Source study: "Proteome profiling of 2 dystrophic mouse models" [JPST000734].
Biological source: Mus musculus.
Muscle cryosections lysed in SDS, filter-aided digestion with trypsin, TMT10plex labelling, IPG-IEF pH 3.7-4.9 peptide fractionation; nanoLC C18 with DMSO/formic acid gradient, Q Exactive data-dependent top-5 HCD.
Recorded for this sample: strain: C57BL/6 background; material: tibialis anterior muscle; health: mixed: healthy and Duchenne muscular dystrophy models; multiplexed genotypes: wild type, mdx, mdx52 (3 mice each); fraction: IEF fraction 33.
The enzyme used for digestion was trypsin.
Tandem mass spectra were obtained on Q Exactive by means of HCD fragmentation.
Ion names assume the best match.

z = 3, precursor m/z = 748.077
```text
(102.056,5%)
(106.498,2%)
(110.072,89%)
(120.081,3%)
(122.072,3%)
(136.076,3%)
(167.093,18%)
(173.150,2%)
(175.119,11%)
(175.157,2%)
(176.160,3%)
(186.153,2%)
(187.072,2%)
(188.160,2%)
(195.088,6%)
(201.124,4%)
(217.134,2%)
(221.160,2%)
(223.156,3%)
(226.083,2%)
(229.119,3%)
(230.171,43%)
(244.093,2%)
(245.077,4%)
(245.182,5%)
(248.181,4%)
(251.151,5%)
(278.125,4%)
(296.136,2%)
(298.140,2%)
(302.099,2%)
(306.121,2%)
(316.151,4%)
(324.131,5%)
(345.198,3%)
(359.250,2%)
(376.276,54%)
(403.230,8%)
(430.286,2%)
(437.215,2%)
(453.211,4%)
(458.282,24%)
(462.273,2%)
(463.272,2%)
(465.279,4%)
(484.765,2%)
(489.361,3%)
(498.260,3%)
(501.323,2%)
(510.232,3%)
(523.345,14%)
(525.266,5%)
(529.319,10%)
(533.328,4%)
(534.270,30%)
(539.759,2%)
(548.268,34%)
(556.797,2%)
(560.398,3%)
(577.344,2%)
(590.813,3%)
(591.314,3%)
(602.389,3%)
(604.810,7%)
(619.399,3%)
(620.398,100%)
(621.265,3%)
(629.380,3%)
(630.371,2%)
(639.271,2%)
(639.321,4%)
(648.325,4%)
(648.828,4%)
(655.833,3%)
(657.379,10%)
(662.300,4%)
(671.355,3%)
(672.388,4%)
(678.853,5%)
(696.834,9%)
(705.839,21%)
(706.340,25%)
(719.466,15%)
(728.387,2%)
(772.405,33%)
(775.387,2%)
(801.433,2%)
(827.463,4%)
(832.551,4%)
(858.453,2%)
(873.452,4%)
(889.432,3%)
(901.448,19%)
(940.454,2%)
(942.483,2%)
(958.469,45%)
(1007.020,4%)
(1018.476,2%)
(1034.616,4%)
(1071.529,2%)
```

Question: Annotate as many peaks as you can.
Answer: 620.398 (y3), 110.072 (H immonium), 376.276 (y1), 958.469 (b6), 230.171 (intact tag), 548.268 (b7^2+), 772.405 (b4), 706.340 (b10^2+ 13C), 458.282 (b1), 705.839 (b10^2+), 901.448 (b5), 167.093 (int. GH-28), 719.466 (y4), 523.345 (y2), 657.379 (b3), 529.319 (b2), 696.834 (b10-18^2+), 604.810 (b8^2+), 195.088 (int. GH), 324.131 (int. EGH), 102.056 (E immonium), 251.151 (int. HL), 648.828 (b9^2+ 13C), 201.124 (int. LS), 639.321 (b9-18^2+), 832.551 (y5), 873.452 (a5), 1034.616 (y7), 453.211 (int. HLSD), 245.077 (int. DE), 316.151 (int. LSD), 648.325 (b9^2+), 120.081 (F immonium), 223.156 (int. HL-28), 629.380 (a3), 229.119 (int. DI), 602.389 (y3-18), 940.454 (b6-18), 539.759 (b7-17^2+), 306.121 (int. EGH-18), 302.099 (int. DEG), 359.250 (y1-17), 244.093 (int. QD), 298.140 (int. LSD-18), 501.323 (a2), 430.286 (a1), 187.072 (int. EG), 437.215 (int. EGHL)

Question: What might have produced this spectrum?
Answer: [TMT6plex]-K[Succinyl]AQDEGHLSDIVPFK[TMT6plex]
Reliability: probable, 90%

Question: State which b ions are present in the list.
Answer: b1, b2, b3, b4, b5, b6, b7, b8, b9 and b10.

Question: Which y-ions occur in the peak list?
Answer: y1, y2, y3, y4, y5 and y7.